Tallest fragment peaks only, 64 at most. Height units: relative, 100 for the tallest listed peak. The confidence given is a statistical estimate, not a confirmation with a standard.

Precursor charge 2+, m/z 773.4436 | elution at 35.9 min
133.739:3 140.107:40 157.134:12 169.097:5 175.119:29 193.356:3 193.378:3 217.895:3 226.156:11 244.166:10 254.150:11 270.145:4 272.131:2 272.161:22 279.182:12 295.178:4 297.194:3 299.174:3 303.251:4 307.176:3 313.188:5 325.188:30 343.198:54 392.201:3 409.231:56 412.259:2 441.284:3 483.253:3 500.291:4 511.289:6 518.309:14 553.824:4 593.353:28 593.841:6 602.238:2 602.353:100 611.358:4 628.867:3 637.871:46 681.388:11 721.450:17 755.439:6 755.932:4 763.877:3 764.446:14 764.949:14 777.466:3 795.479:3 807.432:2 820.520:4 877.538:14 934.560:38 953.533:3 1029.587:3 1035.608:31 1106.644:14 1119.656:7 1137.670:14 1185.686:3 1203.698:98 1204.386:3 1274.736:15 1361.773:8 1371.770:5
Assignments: 602.35 [y11(2+)]; 1203.70 [y11]; 409.23 [y3]; 343.20 [b3]; 637.87 [y12(2+)]; 934.56 [y8]; 1035.61 [y9]; 325.19 [b3-18]; 175.12 [y1]; 593.35 [y4]; 272.16 [b2]; 721.45 [y5]; 1274.74 [y12]; 1106.64 [y10]; 764.95 [prec-18(2+) isotope]; 1137.67 [b11]; 764.45 [prec-18(2+)]; 518.31 [y9(2+)]; 877.54 [y7]; 157.13 [a1]; 681.39 [y13(2+)]; 254.15 [b2-18]; 244.17 [a2]; 1361.77 [y13]; 1119.66 [b11-18]; 593.84 [y11-17(2+)]; 511.29 [b5]; 169.10 [int. AP]; 1371.77 [b13]; 553.82 [y10(2+)]; 270.15 [int. PAT]; 820.52 [y6]; 628.87 [y12-18(2+)]; 1185.69 [y11-18]; 483.25 [int. PATGGV]; 392.20 [y3-17]; 807.43 [b9-18]
Top candidate: K(prop)SAPATGGVKK(prop)PHR
How sure: 55%
Next best: (prop)-KSAPATGGVKK(prop)PHR (prob. 30%)
These differ only in where the modification sits.
Observed mass: 1544.873 Da

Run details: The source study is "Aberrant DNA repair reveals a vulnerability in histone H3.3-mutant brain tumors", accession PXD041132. Source species: Homo sapiens. Experimental condition: strain: U2OS; material: cells (histone gel bands from total extract). Proteolytic enzyme: trypsin. The instrument was Q Exactive HF, and the fragmentation method was HCD.